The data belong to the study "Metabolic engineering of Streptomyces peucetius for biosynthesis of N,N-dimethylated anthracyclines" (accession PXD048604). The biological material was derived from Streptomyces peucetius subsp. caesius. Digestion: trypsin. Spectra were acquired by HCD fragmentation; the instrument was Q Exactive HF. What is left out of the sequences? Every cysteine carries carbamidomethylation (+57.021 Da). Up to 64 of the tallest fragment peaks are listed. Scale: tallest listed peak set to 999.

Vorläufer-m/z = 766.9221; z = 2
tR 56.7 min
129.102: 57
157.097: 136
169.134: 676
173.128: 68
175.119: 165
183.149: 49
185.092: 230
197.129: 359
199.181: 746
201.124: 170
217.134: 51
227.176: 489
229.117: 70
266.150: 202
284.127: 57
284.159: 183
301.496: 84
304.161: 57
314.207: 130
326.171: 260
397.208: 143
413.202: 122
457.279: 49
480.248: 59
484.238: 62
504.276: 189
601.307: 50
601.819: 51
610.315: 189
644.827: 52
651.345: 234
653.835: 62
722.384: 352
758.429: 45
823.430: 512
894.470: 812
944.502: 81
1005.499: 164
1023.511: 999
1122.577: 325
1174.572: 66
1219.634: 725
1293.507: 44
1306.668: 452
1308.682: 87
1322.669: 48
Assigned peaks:
157.097	internal SP-CO
169.134	internal PV-CO
173.128	internal LS-CO
175.119	y1
185.092	internal SP
197.129	internal PV
199.181	a2
201.124	internal LS
227.176	b2
229.117	internal VE
266.150	internal SPV-H2O
284.159	internal SPV
304.161	y2
314.207	b3
326.171	internal PVE
397.208	internal PVEA
413.202	internal SPVE
504.276	y4
601.307	y11-H2O^2
610.315	y11^2
644.827	y12-H2O^2
651.345	y5
653.835	y12^2
722.384	y6
823.430	y7
894.470	y8
1005.499	y9-H2O
1023.511	y9
1122.577	y10
1219.634	y11
1306.668	y12
Sequence: ILSPVEATAFSLER
Match confidence: firm, 99%
Molecular formula: C69H113N17O22
Monoisotopic mass: 1531.8246 Da
Bond coverage: 11 of 13